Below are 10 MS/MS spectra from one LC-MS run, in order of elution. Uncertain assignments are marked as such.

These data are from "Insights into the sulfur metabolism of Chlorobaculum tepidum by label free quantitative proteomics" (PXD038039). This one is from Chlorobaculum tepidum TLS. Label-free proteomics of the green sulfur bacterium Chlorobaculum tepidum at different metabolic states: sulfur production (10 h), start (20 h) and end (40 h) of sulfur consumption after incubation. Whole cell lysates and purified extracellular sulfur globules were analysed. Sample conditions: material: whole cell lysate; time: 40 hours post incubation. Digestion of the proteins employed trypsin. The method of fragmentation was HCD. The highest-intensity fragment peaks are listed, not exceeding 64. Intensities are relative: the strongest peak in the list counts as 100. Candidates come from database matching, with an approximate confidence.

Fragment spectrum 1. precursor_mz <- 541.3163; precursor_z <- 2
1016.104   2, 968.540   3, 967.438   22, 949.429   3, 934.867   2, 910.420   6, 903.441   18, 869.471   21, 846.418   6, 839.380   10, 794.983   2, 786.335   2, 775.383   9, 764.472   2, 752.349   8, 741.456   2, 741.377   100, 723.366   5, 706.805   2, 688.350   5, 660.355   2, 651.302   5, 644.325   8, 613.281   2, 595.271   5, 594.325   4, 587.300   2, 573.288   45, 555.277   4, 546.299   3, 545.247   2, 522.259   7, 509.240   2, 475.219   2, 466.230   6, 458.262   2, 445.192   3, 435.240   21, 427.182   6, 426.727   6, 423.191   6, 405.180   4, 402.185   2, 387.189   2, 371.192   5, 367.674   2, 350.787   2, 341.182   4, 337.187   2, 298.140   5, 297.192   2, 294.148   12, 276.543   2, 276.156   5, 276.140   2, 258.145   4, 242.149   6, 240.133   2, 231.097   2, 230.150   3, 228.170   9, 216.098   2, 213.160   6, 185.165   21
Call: IVKPAPAEEK
Probability correct: 0.99
Runners-up: nothing close
Mods: none
Molecular formula: C49H84N12O15
Precursor mass error: +0.1 ppm
Intensity explained: 61%
Bonds covered: 6 of 9
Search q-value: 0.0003
Source protein: Co-chaperonin GroES (groES, Q8KF03)
Taxon: Chlorobaculum tepidum
Peptide ends: one end was not made by the enzyme
Matched peaks: [(185.165, "a2"), (213.160, "b2"), (228.170, "VK internal"), (240.133, "APA internal"), (258.145, "y2-H2O"), (276.156, "y2"), (297.192, "KPA internal"), (298.140, "PAE internal"), (337.187, "PAPA internal"), (371.192, "y7^2"), (387.189, "y3-H2O"), (426.727, "y8-NH3^2"), (427.182, "PAEE internal"), (435.240, "y8^2"), (466.230, "PAPAE internal"), (555.277, "y5-H2O"), (573.288, "y5"), (595.271, "PAPAEE internal"), (644.325, "y6"), (723.366, "y7-H2O"), (741.377, "y7"), (869.471, "y8"), (968.540, "y9")]

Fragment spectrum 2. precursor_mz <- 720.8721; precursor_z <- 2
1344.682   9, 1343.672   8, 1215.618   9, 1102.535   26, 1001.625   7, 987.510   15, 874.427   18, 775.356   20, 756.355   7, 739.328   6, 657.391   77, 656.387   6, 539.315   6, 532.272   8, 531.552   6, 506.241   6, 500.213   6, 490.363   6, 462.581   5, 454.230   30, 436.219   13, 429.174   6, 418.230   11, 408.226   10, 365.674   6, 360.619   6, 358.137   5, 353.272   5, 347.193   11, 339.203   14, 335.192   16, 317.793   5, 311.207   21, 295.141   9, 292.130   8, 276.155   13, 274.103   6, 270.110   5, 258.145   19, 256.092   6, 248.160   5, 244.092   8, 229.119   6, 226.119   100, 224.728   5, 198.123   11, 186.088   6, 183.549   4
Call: PGAIDLVNENAAEK
Probability correct: 0.99
Runners-up: nothing close
Mods: none
Molecular formula: C61H101N17O23
Precursor mass error: +2.8 ppm
Intensity explained: 62%
Bonds covered: 10 of 13
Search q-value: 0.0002
Source protein: Bacteriochlorophyllide d C-20 methyltransferase (bchU, Q8KGE0)
Taxon: Chlorobaculum tepidum
Peptide ends: one end was not made by the enzyme
Matched peaks: [(186.088, "NA internal"), (198.123, "a3"), (226.119, "b3"), (229.119, "ID internal"), (244.092, "NE internal"), (258.145, "y2-H2O"), (276.155, "y2"), (311.207, "a4"), (339.203, "b4"), (347.193, "y3"), (358.137, "NEN internal"), (418.230, "y4"), (429.174, "NENA internal"), (436.219, "b5-H2O"), (454.230, "b5"), (532.272, "y5"), (775.356, "y7"), (874.427, "y8"), (987.510, "y9"), (1102.535, "y10"), (1215.618, "y11"), (1343.672, "y13"), (1344.682, "y13 M+1")]

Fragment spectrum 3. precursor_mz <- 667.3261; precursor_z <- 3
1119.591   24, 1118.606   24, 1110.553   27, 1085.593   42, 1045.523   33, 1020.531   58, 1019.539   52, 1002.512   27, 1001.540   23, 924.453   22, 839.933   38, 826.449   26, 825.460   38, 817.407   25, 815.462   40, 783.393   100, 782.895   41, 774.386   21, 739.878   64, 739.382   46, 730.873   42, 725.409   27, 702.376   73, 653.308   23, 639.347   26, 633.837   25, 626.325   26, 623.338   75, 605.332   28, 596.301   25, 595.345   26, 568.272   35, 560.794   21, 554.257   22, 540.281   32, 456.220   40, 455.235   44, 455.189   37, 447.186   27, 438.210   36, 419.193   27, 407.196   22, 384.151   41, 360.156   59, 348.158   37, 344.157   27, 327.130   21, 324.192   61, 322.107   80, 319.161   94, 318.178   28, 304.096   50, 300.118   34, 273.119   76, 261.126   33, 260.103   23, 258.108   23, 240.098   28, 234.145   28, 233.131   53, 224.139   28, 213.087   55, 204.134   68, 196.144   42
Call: SSM[+15.9949]ISPDFVGHTVAVHN[+0.9840]GK
Probability correct: 0.95
Runners-up: nothing close
Mods: oxidation on M3 and deamidation on N17
Molecular formula: C86H134N24O29S
Precursor mass error: +4.8 ppm
Intensity explained: 42%
Bonds covered: 11 of 18
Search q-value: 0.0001
Source protein: Small ribosomal subunit protein uS19 (rpsS, Q8KAH6)
Taxon: Chlorobaculum tepidum
Matched peaks: [(204.134, "y2"), (258.108, "b3-CH4SO"), (300.118, "SPD internal"), (304.096, "b3-H2O"), (319.161, "y3"), (322.107, "b3"), (348.158, "SM[+15.9949]I internal"), (360.156, "PDF internal"), (419.193, "DFVG internal"), (438.210, "y4-H2O"), (447.186, "SPDF internal"), (456.220, "y4"), (626.325, "y6"), (633.837, "y12^2"), (653.308, "PDFVGH internal"), (730.873, "y14-H2O^2"), (739.878, "y14^2"), (774.386, "y15-H2O^2"), (783.393, "y15^2"), (826.449, "y8"), (839.933, "y16^2"), (1002.512, "y10-H2O"), (1020.531, "y10"), (1119.591, "y11")]

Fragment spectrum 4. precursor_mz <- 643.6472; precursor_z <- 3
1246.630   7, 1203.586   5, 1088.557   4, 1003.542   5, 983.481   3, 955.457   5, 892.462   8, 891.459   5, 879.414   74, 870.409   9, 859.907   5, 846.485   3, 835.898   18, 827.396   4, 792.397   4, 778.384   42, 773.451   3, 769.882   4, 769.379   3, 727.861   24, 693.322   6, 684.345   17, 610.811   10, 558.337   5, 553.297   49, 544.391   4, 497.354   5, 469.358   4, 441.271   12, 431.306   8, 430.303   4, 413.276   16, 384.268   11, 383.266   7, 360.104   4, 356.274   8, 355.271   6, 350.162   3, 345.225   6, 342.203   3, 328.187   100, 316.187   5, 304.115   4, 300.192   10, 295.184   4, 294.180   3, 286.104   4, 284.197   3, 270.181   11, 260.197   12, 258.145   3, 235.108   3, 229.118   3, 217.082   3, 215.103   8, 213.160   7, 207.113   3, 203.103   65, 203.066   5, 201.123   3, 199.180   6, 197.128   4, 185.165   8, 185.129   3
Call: GLSDTSFDGRGNYNVGIR picked at isotope +1
Probability correct: 0.99
Runners-up: nothing close
Mods: none
Molecular formula: C81H126N26O29
Intensity explained: 45%
Bonds covered: 10 of 17
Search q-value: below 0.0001
Source protein: Large ribosomal subunit protein uL5 (rplE, Q8KAI4)
Taxon: Chlorobaculum tepidum
Matched peaks: [(201.123, "LS internal"), (203.066, "SD internal"), (207.113, "SF-CO internal"), (217.082, "DT internal"), (235.108, "SF internal"), (258.145, "b3"), (270.181, "VGI internal"), (286.104, "SDT-H2O internal"), (304.115, "SDT internal"), (345.225, "y3"), (553.297, "y10^2"), (558.337, "y5"), (610.811, "y11^2"), (684.345, "y12^2"), (727.861, "y13^2"), (769.379, "y14-H2O^2"), (769.882, "y14-H2O^2 M+1"), (778.384, "y14^2"), (835.898, "y15^2"), (870.409, "y16-H2O^2"), (879.414, "y16^2"), (892.462, "y8"), (1088.557, "y10-NH3"), (1203.586, "y11-NH3")]

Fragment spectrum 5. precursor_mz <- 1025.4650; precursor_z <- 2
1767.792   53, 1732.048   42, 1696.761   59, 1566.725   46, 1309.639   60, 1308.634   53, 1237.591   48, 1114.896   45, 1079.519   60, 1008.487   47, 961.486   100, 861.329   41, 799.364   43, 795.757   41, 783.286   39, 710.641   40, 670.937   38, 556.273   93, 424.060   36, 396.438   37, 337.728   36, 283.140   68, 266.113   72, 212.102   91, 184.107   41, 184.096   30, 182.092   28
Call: NPAAEEEASAAENQYWIR picked at isotope +1
Probability correct: 0.90
Runners-up: nothing close
Mods: none
Molecular formula: C88H129N25O32
Intensity explained: 42%
Bonds covered: 7 of 17
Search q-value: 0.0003
Source protein: Uncharacterized protein (CT1920, Q8KB69)
Taxon: Chlorobaculum tepidum
Matched peaks: [(184.107, "a2"), (212.102, "b2"), (266.113, "b3-NH3"), (283.140, "b3"), (1008.487, "y7"), (1079.519, "y8"), (1237.591, "y10"), (1308.634, "y11"), (1309.639, "y11 M+1"), (1566.725, "y13")]

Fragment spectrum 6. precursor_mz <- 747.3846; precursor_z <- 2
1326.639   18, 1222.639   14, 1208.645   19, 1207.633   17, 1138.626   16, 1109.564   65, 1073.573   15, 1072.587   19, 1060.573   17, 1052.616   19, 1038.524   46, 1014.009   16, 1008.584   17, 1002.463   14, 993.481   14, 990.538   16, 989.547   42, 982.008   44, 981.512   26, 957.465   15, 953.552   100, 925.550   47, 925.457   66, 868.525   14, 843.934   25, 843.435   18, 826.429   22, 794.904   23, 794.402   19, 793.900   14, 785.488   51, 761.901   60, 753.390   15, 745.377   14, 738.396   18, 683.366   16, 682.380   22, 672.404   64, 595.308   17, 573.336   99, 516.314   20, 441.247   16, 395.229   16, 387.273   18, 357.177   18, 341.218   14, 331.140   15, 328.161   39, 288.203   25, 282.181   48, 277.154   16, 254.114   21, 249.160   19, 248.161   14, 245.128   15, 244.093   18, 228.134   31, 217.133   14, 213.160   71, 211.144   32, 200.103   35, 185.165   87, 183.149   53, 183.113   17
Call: SSPLALW[+15.9949]QAEFTK
Probability correct: 0.40
Runners-up: other 0.60
Matched peaks: [(248.161, "y2"), (254.114, "b3-H2O"), (395.229, "y3"), (595.308, "y5"), (753.390, "b7-H2O"), (1038.524, "y8"), (1109.564, "y9"), (1222.639, "y10")]

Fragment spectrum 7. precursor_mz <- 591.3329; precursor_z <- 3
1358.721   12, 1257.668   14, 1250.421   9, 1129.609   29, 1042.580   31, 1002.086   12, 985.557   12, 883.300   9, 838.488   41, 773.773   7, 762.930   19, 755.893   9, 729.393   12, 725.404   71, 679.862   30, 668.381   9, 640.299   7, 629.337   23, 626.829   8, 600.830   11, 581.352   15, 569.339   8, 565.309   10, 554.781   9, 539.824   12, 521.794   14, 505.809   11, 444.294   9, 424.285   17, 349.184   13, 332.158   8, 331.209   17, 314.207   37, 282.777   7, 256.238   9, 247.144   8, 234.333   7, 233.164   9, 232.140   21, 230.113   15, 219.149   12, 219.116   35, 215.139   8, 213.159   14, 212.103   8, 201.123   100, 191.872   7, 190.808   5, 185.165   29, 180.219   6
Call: TVLVTGASGFIGSHLVGR picked at isotope +1
Probability correct: 0.99
Runners-up: nothing close
Mods: none
Molecular formula: C79H131N23O23
Intensity explained: 68%
Bonds covered: 15 of 17
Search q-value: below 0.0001
Source protein: NAD(P)-dependent cholesterol dehydrogenase, putative (CT0576, Q8KEV6)
Taxon: Chlorobaculum tepidum
Matched peaks: [(185.165, "VL-CO internal"), (201.123, "b2"), (212.103, "TGA-H2O internal"), (213.159, "VL internal"), (230.113, "TGA internal"), (232.140, "y2"), (314.207, "b3"), (331.209, "y3"), (444.294, "y4"), (521.794, "y10^2"), (565.309, "y11^2"), (581.352, "y5"), (600.830, "y12^2"), (629.337, "y13^2"), (668.381, "y6"), (679.862, "y14^2"), (725.404, "y7"), (729.393, "y15^2"), (838.488, "y8"), (985.557, "y9"), (1042.580, "y10"), (1129.609, "y11"), (1257.668, "y13"), (1358.721, "y14")]

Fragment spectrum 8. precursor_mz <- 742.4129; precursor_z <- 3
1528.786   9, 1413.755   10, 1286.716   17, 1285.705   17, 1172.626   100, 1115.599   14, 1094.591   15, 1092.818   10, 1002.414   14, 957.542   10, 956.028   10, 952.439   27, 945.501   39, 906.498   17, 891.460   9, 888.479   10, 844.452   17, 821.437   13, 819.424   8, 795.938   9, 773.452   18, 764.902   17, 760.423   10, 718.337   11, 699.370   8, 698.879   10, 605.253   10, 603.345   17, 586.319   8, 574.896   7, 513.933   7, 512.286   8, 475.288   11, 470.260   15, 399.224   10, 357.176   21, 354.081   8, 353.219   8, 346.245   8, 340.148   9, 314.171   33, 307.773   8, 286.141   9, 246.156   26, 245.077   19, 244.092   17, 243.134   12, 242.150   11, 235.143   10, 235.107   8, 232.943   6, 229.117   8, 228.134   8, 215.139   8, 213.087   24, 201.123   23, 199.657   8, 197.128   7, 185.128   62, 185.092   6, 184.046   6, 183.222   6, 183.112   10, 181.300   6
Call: ALEVGLIDQIGGLGDAVQEAKK picked at isotope +1
Probability correct: 0.99
Runners-up: nothing close
Mods: none
Molecular formula: C97H166N26O33
Intensity explained: 62%
Bonds covered: 16 of 21
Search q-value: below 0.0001
Source protein: Protease IV (sppA, Q8KBY8)
Taxon: Chlorobaculum tepidum
Matched peaks: [(185.128, "b2"), (201.123, "EV-CO internal"), (215.139, "LE-CO internal"), (228.134, "VQ internal"), (229.117, "EV internal"), (242.150, "QI internal"), (243.134, "LE internal"), (244.092, "DQ internal"), (286.141, "EVG internal"), (314.171, "b3"), (346.245, "y3"), (357.176, "IDQ internal"), (399.224, "LEVG internal"), (470.260, "b5"), (475.288, "y4"), (586.319, "y5-NH3"), (603.345, "y5"), (698.879, "y14-NH3^2"), (764.902, "y15^2"), (773.452, "y7"), (821.437, "y16^2"), (888.479, "y8"), (906.498, "y18^2"), (945.501, "y9"), (956.028, "y19^2"), (1115.599, "y11"), (1172.626, "y12"), (1285.705, "y13"), (1286.716, "y13 M+1"), (1413.755, "y14"), (1528.786, "y15")]

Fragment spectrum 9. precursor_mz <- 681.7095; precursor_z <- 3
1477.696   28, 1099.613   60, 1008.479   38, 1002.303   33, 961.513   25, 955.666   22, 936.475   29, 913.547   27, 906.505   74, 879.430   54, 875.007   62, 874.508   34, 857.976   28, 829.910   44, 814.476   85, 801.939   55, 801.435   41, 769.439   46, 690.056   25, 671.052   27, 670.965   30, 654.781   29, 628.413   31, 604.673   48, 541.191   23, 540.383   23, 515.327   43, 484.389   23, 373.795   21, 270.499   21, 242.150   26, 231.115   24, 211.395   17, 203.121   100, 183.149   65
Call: MVPLGM[+15.9949]LGKGEVGEIINLR picked at isotope +1
Probability correct: 0.90
Runners-up: nothing close
Mods: oxidation on M6
Molecular formula: C89H156N24O26S2
Intensity explained: 56%
Bonds covered: 8 of 18
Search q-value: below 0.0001
Source protein: Ferrous iron transporter FeoA-like domain-containing protein (CT1744, Q8KBP1)
Taxon: Chlorobaculum tepidum
Matched peaks: [(203.121, "a2"), (231.115, "b2"), (515.327, "y4"), (604.673, "y17^3"), (628.413, "y5"), (769.439, "y15-CH4SO^2"), (801.435, "y15^2"), (801.939, "y15^2 M+1"), (814.476, "y7"), (857.976, "y16^2"), (874.508, "y17-CH4SO^2"), (875.007, "y17-CH4SO^2 M+1"), (906.505, "y17^2"), (913.547, "y8"), (1099.613, "y10")]

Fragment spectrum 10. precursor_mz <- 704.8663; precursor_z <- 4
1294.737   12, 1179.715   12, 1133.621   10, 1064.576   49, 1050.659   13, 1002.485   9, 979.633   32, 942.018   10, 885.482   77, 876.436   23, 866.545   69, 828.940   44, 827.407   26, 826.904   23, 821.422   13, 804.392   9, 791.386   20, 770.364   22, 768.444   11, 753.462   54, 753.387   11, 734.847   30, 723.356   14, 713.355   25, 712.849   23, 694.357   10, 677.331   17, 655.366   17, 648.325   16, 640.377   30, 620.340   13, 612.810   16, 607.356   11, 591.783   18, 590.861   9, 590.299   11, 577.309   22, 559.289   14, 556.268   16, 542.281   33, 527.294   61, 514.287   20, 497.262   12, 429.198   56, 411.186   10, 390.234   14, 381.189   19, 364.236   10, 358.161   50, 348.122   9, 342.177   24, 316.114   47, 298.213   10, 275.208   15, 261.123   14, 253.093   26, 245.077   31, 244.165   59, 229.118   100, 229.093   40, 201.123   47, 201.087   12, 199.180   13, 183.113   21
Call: LDELAEQFIRDHNAVPSFLNYVPK picked at isotope +1
Probability correct: 0.90
Runners-up: nothing close
Mods: none
Molecular formula: C129H195N33O38
Intensity explained: 33%
Bonds covered: 8 of 23
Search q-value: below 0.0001
Source protein: Methionine aminopeptidase (map, Q8KAJ2)
Taxon: Chlorobaculum tepidum
Matched peaks: [(201.123, "a2"), (229.118, "b2"), (244.165, "y2"), (358.161, "b3"), (429.198, "DELA internal"), (514.287, "a5"), (542.281, "b5"), (559.289, "PSFLN internal"), (620.340, "y5"), (791.386, "b13^2"), (826.904, "b14^2"), (827.407, "b14^2 M+1"), (876.436, "b15^2"), (1064.576, "y9")]